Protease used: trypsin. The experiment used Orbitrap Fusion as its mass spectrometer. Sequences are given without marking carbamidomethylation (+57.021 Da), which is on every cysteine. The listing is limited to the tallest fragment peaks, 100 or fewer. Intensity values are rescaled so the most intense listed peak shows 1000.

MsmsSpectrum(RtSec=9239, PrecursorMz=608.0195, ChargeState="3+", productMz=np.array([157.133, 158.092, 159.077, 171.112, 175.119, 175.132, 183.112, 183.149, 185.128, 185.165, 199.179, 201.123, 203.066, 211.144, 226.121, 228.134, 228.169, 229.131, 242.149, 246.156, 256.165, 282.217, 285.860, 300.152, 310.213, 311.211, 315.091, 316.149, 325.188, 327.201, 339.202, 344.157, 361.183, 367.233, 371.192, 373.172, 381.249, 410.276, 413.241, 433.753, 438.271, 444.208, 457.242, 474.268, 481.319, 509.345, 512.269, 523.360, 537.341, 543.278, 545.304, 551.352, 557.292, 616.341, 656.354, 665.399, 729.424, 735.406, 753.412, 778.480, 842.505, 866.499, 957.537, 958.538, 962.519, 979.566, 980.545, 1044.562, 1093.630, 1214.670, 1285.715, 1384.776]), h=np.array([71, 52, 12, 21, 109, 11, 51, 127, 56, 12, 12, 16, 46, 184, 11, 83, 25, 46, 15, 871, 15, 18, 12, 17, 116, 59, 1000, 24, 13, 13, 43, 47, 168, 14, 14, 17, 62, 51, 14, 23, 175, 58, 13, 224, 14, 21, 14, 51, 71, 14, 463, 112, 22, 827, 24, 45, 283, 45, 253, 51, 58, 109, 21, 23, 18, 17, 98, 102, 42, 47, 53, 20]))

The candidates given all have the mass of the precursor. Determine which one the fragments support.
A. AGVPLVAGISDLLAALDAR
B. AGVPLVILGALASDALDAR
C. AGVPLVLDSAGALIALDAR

Choice A, AGVPLVAGISDLLAALDAR. Tally of matched b and y ions: 21 for A, 11 for B and 13 for C.

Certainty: 0.99
Ions assigned:
175.119  y1
246.156  y2
361.183  y3
474.268  y4
545.304  y5
616.341  y6
729.424  y7
842.505  y8
957.537  y9
1044.562  y10
1214.670  y12
1285.715  y13
1384.776  y14
228.134  b3
325.188  b4
438.271  b5
537.341  b6
665.399  b8
778.480  b9
980.545  b11
1093.630  b12
158.092  y1-17
229.131  y2-17
344.157  y3-17
457.242  y4-17
413.241  y8-17^2
962.519  b11-18
410.276  a5
509.345  a6
157.133  internal LA-28
171.112  internal VA
183.112  internal IS-18
183.149  internal PL-28
185.128  internal LA
201.123  internal IS
203.066  internal SD
211.144  internal PL
242.149  internal AGI
256.165  internal LAA
310.213  internal VPL
316.149  internal ISD
367.233  internal GVPL
371.192  internal AALD
373.172  internal GISD
381.249  internal PLVA
551.352  internal PLVAGI
958.538  y9 isotope